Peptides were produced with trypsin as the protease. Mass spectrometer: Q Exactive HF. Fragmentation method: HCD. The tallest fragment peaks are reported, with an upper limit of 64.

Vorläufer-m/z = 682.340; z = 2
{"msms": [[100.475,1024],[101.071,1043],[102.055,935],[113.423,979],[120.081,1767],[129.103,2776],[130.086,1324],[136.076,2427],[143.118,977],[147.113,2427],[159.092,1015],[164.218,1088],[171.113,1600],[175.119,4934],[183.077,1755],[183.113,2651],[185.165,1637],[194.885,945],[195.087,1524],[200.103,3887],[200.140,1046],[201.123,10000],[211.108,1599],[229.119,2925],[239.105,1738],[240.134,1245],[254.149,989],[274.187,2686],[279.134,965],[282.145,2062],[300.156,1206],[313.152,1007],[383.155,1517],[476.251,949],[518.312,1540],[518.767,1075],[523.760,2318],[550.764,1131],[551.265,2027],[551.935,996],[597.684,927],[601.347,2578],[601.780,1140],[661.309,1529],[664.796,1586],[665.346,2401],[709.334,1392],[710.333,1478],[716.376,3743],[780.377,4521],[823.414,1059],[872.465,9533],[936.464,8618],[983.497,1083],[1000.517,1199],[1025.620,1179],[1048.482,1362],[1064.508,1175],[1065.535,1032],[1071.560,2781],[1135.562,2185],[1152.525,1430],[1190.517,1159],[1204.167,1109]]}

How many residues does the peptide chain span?
Residue count: 12.

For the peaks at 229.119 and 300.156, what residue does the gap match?
The spacing comes out at 71.037. That corresponds to alanine (A), residue mass 71.037.

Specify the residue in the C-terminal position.
R, arginine.

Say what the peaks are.
* 101.07 = Q immonium
* 102.06 = a1
* 175.12 = y1
* 201.12 = a2
* 211.11 = b2-H2O
* 229.12 = b2
* 274.19 = y2
* 282.15 = b3-H2O
* 300.16 = b3
* 518.31 = y4
* 523.76 = y9-H2O++
* 601.35 = y5-CH4SO
* 665.35 = y5
* 716.38 = y6-CH4SO
* 780.38 = y6
* 872.47 = y8-CH4SO
* 936.46 = y8
* 1000.52 = y9-CH4SO
* 1071.56 = y10-CH4SO
* 1135.56 = y10

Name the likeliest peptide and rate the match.
EVAQGVDM(ox)MIVR [0.95]

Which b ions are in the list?
b2 and b3.

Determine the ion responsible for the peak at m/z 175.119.
Assignment for m/z 175.119: y1, i.e. the last residue (R), charge 1+.

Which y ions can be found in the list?
y1, y2, y4, y5, y6, y8 and y10.

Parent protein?
3-isopropylmalate dehydrogenase 3, chloroplastic (IMDH3, Q9SA14, Arabidopsis thaliana), residues 164 to 175 (other genes whose proteins hold it: 4).